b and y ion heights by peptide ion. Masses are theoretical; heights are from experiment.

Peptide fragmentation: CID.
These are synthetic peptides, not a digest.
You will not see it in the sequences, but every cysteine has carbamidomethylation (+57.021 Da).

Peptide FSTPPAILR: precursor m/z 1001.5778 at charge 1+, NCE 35
[288.203,3] "y2+";
[401.287,5] "y3+";
[433.208,3] "b4+";
[472.324,4] "y4+";
[530.261,1] "b5+";
[569.377,10] "y5+";
[601.298,3] "b6+";
[666.430,100] "y6+";
[714.382,17] "b7+";
[767.477,9] "y7+";
[827.466,11] "b8+";
[854.509,11] "y8+"

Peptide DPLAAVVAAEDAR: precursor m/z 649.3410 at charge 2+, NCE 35
[213.087,1] "b2+";
[246.156,11] "y2+";
[326.171,14] "b3+";
[361.183,15] "y3+";
[366.188,1] "y7++";
[397.208,31] "b4+";
[415.722,1] "y8++";
[451.241,1] "y9++";
[468.245,46] "b5+";
[490.226,42] "y4+";
[543.301,9] "y11++";
[561.263,95] "y5+";
[567.314,87] "b6+";
[591.828,2] "y12++";
[632.300,87] "y6+";
[666.382,69] "b7+";
[731.368,100] "y7+";
[737.419,88] "b8+";
[808.456,48] "b9+";
[830.437,59] "y8+";
[901.474,65] "y9+";
[937.499,19] "b10+";
[972.511,23] "y10+";
[1052.526,7] "b11+";
[1085.595,2] "y11+";
[1123.563,6] "b12+";
[1182.648,1] "y12+"

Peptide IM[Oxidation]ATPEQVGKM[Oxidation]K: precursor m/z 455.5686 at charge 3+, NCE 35
[147.113,1] "y1+";
[240.136,1] "y4++";
[261.127,9] "b2+";
[289.670,2] "y5++";
[294.148,2] "y2+";
[332.164,3] "b3+";
[353.699,4] "y6++";
[418.221,5] "y7++";
[422.243,1] "y3+";
[433.212,8] "b4+";
[466.747,28] "y8++";
[479.265,12] "y4+";
[517.271,11] "y9++";
[530.264,2] "b5+";
[552.790,100] "y10++";
[578.333,8] "y5+";
[609.797,5] "b11++";
[626.307,45] "y11++";
[659.307,4] "b6+";
[706.392,2] "y6+";
[787.365,4] "b7+";
[835.434,1] "y7+";
[886.434,1] "b8+";
[932.487,3] "y8+";
[943.455,1] "b9+";
[1033.535,1] "y9+";
[1071.550,1] "b10+"

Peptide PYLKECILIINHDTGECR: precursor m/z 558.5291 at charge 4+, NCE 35
[175.119,7] "y1+";
[232.600,2] "y3++";
[261.110,17] "y4++";
[261.123,17] "b2+";
[292.121,1] "y7+++";
[316.176,4] "b5++";
[330.135,2] "y8+++";
[335.150,18] "y2+";
[367.830,3] "y9+++";
[369.148,4] "y6++";
[374.207,14] "b3+";
[396.191,7] "b6++";
[437.677,16] "y7++";
[443.219,9] "y11+++";
[452.733,28] "b7++";
[464.192,9] "y3+";
[494.699,23] "y8++";
[498.943,17] "b12+++";
[502.302,15] "b4+";
[509.276,30] "b8++";
[521.214,25] "y4+";
[534.257,8] "y13+++";
[537.285,100] "b13+++";
[551.241,29] "y9++";
[565.818,11] "b9++";
[570.968,9] "b14+++";
[577.271,7] "y14+++";
[607.783,60] "y10++";
[619.970,22] "y15+++";
[622.261,36] "y5+";
[622.360,36] "b10++";
[631.345,7] "b5+";
[632.989,9] "b16+++";
[657.664,67] "y16+++";
[664.325,60] "y11++";
[679.381,17] "b11++";
[686.333,17] "b17+++";
[712.019,84] "y17+++";
[720.867,12] "y12++";
[737.288,41] "y6+";
[791.376,5] "b6+";
[800.882,8] "y13++";
[805.424,2] "b13++";
[865.403,8] "y14++";
[874.347,9] "y7+";
[884.459,2] "b15++";
[904.460,15] "b7+";
[929.451,6] "y15++";
[948.980,3] "b16++";
[985.993,2] "y16++";
[988.390,5] "y8+";
[1017.544,4] "b8+";
[1101.474,1] "y9+";
[1130.628,1] "b9+";
[1243.712,1] "b10+"

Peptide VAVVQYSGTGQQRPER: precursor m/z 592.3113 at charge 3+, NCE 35
[171.113,3] "b2+";
[175.119,1] "y1+";
[201.111,1] "y3++";
[270.181,16] "b3+";
[279.161,1] "y4++";
[304.162,1] "y2+";
[343.191,1] "y5++";
[369.250,8] "b4+";
[401.214,1] "y3+";
[407.220,1] "y6++";
[435.731,5] "y7++";
[486.254,2] "y8++";
[497.308,9] "b5+";
[514.765,17] "y9++";
[557.315,1] "y4+";
[558.281,30] "y10++";
[639.813,67] "y11++";
[660.372,6] "b6+";
[685.374,1] "y5+";
[687.860,1] "b13++";
[703.842,59] "y12++";
[736.386,1] "b14++";
[747.404,2] "b7+";
[753.376,100] "y13++";
[800.908,1] "b15++";
[802.911,86] "y14++";
[813.433,1] "y6+";
[838.429,16] "y15++";
[870.454,1] "y7+";
[905.473,1] "b9+";
[962.494,1] "b10+";
[1090.553,1] "b11+";
[1218.611,1] "b12+"

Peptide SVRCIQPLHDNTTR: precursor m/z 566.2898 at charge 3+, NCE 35
[175.119,3] "y1+";
[187.108,1] "b2+";
[189.111,1] "y3++";
[246.132,2] "y4++";
[252.123,1] "b4++";
[276.167,2] "y2+";
[308.665,2] "b5++";
[343.209,3] "b3+";
[372.175,71] "y6++";
[372.695,71] "b6++";
[377.214,4] "y3+";
[421.221,24] "b7++";
[428.717,2] "y7++";
[477.244,54] "y8++";
[477.763,54] "b8++";
[491.257,59] "y4+";
[503.239,6] "b4+";
[541.273,3] "y9++";
[546.293,20] "b9++";
[597.815,2] "y10++";
[603.806,14] "b10++";
[606.284,56] "y5+";
[616.324,23] "b5+";
[660.828,4] "b11++";
[677.830,3] "y11++";
[711.351,5] "b12++";
[743.343,88] "y6+";
[744.382,100] "b6+";
[755.881,6] "y12++";
[761.875,3] "b13++";
[805.415,1] "y13++";
[841.435,2] "b7+";
[856.427,7] "y7+";
[953.480,37] "y8+";
[954.519,47] "b8+";
[1081.538,1] "y9+";
[1091.578,1] "b9+"

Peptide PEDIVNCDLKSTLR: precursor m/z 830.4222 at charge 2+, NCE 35
[288.203,2] "y2+";
[342.130,37] "b3+";
[389.251,5] "y3+";
[455.214,19] "b4+";
[476.283,29] "y4+";
[496.763,1] "y8++";
[553.785,6] "y9++";
[554.282,14] "b5+";
[603.319,6] "y10++";
[604.378,17] "y5+";
[636.300,1] "b11++";
[659.861,41] "y11++";
[668.325,5] "b6+";
[686.824,1] "b12++";
[717.375,95] "y12++";
[717.462,95] "y6+";
[743.366,1] "b13++";
[781.896,13] "y13++";
[832.489,2] "y7+";
[943.383,19] "b8+";
[992.519,32] "y8+";
[1056.467,8] "b9+";
[1106.562,100] "y9+";
[1184.562,12] "b10+";
[1205.631,58] "y10+";
[1271.594,3] "b11+";
[1318.715,9] "y11+";
[1372.641,2] "b12+";
[1433.742,7] "y12+";
[1485.725,7] "b13+";
[1562.784,1] "y13+"

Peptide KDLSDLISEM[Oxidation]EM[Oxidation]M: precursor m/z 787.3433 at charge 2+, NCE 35
[244.129,3] "b2+";
[297.094,12] "y2+";
[357.213,8] "b3+";
[393.224,8] "b7++";
[426.136,13] "y3+";
[444.245,6] "b4+";
[501.261,3] "b9++";
[559.272,26] "b5+";
[573.172,40] "y4+";
[639.300,100] "b11++";
[672.356,57] "b6+";
[702.214,18] "y5+";
[712.818,54] "b12++";
[785.440,1] "b7+";
[789.246,1] "y6+";
[872.472,23] "b8+";
[902.330,34] "y7+";
[1001.515,29] "b9+";
[1015.414,19] "y8+";
[1130.441,7] "y9+";
[1148.550,14] "b10+";
[1217.473,7] "y10+";
[1277.593,10] "b11+";
[1330.557,2] "y11+";
[1424.628,1] "b12+";
[1445.584,3] "y12+"

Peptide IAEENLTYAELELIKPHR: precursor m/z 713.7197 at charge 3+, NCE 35
[205.119,1] "y3++";
[269.166,1] "y4++";
[312.178,2] "y2+";
[314.171,3] "b3+";
[382.250,1] "y6++";
[409.231,4] "y3+";
[443.214,3] "b4+";
[446.772,1] "y7++";
[503.314,2] "y8++";
[537.326,4] "y4+";
[557.257,4] "b5+";
[603.354,12] "y10++";
[650.410,3] "y5+";
[670.341,7] "b6+";
[684.885,22] "y11++";
[735.409,46] "y12++";
[763.494,1] "y6+";
[771.388,1] "b7+";
[791.951,15] "y13++";
[848.973,29] "y14++";
[865.964,1] "b15++";
[892.536,1] "y7+";
[913.494,32] "y15++";
[914.491,13] "b16++";
[934.452,1] "b8+";
[978.015,100] "y16++";
[983.020,2] "b17++";
[1005.489,2] "b9+";
[1005.620,2] "y8+";
[1013.534,36] "y17++";
[1134.531,1] "b10+";
[1134.663,1] "y9+";
[1205.700,1] "y10+";
[1247.615,1] "b11+";
[1376.658,1] "b12+";
[1469.811,1] "y12+";
[1489.742,1] "b13+";
[1602.826,1] "b14+"

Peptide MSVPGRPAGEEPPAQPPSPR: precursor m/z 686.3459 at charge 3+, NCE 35
[219.080,1] "b2+";
[228.632,1] "y4++";
[272.172,1] "y2+";
[277.158,2] "y5++";
[318.148,3] "b3+";
[341.188,1] "y6++";
[359.204,1] "y3+";
[363.192,1] "b7++";
[415.201,1] "b4+";
[425.233,1] "y8++";
[427.221,1] "b9++";
[456.257,1] "y4+";
[472.222,1] "b5+";
[473.759,51] "y9++";
[491.742,1] "b10++";
[538.280,1] "y10++";
[553.309,12] "y5+";
[556.264,5] "b11++";
[604.790,3] "b12++";
[628.324,1] "b6+";
[631.312,1] "y12++";
[666.831,1] "y13++";
[715.357,2] "y14++";
[725.376,1] "b7+";
[752.864,12] "b15++";
[796.413,1] "b8+";
[821.918,3] "y16++";
[849.458,7] "y8+";
[853.435,1] "b9+";
[870.445,100] "y17++";
[893.433,2] "b18++";
[919.979,6] "y18++";
[946.510,6] "y9+";
[963.495,7] "y19++";
[982.477,1] "b10+";
[1075.553,1] "y10+";
[1111.520,16] "b11+";
[1208.573,1] "b12+";
[1261.617,1] "y12+";
[1376.663,1] "b14+";
[1504.721,1] "b15+"

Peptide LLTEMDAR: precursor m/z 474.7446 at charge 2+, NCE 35
[175.119,6] "y1+";
[227.175,28] "b2+";
[246.156,5] "y2+";
[311.137,2] "y5++";
[328.223,8] "b3+";
[361.661,19] "y6++";
[418.203,5] "y7++";
[457.266,28] "b4+";
[492.223,12] "y4+";
[588.306,3] "b5+";
[621.266,12] "y5+";
[703.333,6] "b6+";
[722.314,100] "y6+";
[774.370,4] "b7+";
[835.398,3] "y7+"

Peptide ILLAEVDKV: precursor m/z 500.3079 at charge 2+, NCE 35
[227.175,45] "b2+";
[246.181,7] "y2+";
[295.163,3] "y5++";
[340.259,12] "b3+";
[361.208,4] "y3+";
[387.224,8] "y7++";
[411.297,10] "b4+";
[441.768,11] "b8++";
[443.766,1] "y8++";
[460.277,7] "y4+";
[540.339,9] "b5+";
[589.319,14] "y5+";
[639.408,6] "b6+";
[660.356,31] "y6+";
[754.435,9] "b7+";
[773.440,100] "y7+";
[882.529,19] "b8+";
[886.524,5] "y8+"